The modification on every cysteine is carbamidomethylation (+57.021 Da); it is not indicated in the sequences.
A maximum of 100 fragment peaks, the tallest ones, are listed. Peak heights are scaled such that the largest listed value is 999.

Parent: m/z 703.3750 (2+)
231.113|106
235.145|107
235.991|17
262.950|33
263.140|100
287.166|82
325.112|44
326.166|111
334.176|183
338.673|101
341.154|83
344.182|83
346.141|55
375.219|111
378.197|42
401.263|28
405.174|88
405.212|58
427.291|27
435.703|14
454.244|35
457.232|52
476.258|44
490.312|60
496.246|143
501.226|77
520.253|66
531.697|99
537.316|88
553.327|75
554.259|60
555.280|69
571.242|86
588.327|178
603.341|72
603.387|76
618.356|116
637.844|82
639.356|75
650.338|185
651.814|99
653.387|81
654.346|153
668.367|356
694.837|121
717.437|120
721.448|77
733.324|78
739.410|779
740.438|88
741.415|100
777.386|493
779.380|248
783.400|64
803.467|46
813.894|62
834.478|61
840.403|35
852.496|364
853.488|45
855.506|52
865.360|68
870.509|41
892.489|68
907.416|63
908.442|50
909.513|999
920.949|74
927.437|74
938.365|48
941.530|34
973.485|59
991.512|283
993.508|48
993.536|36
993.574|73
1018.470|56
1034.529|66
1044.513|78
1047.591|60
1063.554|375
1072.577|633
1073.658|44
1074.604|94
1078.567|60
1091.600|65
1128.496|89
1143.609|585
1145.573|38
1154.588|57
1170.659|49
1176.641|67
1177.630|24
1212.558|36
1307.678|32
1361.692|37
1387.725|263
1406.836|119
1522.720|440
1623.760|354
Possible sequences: {"VYAYGLALK[hydroxyisobutyryl]HAN": "good"}
Modified residues: hydroxyisobutyrylation on K9
Molecular formula: C66H100N16O18
Precursor mass error: -3.3 ppm
Intensity explained: 36%
Cleavages seen: 8 of 11
Specificity: one end was not made by the enzyme
Identified fragments: a2 = 235.15 | b2 = 263.14 | b3 = 334.18 | y3 = 341.15 | int AYGL = 405.21 | b5 = 554.26 | y4 = 555.28 | y5 = 668.37 | y6 = 739.41 | y7 = 852.50 | y8-NH3 = 892.49 | y8 = 909.51 | b9-H2O = 1047.59 | y9 = 1072.58 | y10 = 1143.61

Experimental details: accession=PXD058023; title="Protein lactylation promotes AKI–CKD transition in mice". The sample is from Mus musculus. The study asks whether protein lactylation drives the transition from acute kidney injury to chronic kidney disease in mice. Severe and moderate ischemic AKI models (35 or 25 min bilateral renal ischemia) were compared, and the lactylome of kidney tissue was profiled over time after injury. Recorded for this sample: material: kidney. Enzymatic digestion was performed using trypsin. Measurements were performed with timsTOF Pro as the instrument. Note that fragments of known charge are reported as if singly charged.